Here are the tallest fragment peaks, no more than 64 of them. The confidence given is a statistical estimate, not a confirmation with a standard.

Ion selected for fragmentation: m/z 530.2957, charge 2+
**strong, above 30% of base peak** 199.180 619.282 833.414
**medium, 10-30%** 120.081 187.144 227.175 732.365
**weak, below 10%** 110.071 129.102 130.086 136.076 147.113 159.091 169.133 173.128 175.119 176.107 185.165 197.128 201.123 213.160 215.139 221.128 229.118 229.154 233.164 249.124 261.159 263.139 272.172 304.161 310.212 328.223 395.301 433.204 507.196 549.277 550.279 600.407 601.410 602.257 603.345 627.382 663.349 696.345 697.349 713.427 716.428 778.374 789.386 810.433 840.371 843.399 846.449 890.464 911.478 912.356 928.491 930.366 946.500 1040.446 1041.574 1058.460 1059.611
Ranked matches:
* LITIWEER, secure, 99%
Molecular formula: C49H78N12O14
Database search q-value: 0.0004
Residues the ladder does not order: none
Fragment annotation:
y1: 175.119
y2: 304.161
y3: 433.204
y4: 619.282
y5: 732.365
y6: 833.414
y7: 946.500
b2: 227.175
b3: 328.223
b5: 627.382
y4-NH3: 602.257
y7-H2O: 928.491
b3-H2O: 310.212
a2: 199.180
internal IT-CO: 187.144
internal IT-H2O: 197.128
internal IT: 215.139
immonium W: 159.091

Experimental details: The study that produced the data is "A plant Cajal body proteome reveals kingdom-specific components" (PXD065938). Sample from Nicotiana benthamiana. Recorded for this sample: material: leaf nuclear fractions and isolated Cajal bodies; extract: fluorescence-activated sorted nuclei and particles, crosslink reversed; method: label-free, Orbitrap Exploris 480, top20 HCD; pooled peak list. Cleaved with trypsin. The software merged each recognised isotope cluster into one peak at charge 1.